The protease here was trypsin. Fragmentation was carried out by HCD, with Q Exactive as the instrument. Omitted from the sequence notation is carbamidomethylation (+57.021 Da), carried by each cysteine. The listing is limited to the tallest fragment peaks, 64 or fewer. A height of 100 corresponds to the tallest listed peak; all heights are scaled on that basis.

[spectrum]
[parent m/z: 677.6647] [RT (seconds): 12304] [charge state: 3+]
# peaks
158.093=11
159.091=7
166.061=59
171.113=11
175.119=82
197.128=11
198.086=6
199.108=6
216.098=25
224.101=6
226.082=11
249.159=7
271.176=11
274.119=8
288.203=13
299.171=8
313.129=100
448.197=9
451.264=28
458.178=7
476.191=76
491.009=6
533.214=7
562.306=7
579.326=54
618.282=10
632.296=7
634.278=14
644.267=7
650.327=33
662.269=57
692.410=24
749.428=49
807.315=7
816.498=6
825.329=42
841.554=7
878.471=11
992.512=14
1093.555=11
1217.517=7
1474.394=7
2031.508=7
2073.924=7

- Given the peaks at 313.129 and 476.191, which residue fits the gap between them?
  The gap equals 163.062 and corresponds to tyrosine (Y), which has a residue mass of 163.063.

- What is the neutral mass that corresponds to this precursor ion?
  Result 2029.972 Da; calc: (m/z − 1.00728) × 3.

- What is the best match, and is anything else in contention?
  [+27.9949]-HFYWYLTNEGIQYLR (probable)

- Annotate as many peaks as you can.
  y1 = 175.119, y2 = 288.203, y3 = 451.264, y4 = 579.326, y5 = 692.410, y6 = 749.428, y7 = 878.471, y8 = 992.512, y9 = 1093.555, b1 = 166.061, b2 = 313.129, b3 = 476.191, b4 = 662.269, b5 = 825.329, y1-NH3 = 158.093, y2-NH3 = 271.176, b3-H2O = 458.178, b4-H2O = 644.267, b5-H2O = 807.315, a3 = 448.197, a4 = 634.278, int GI = 171.113, int TN-H2O = 198.086, int TN = 216.098, int GIQ = 299.171, immonium W = 159.091

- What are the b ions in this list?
  b1, b2, b3, b4 and b5.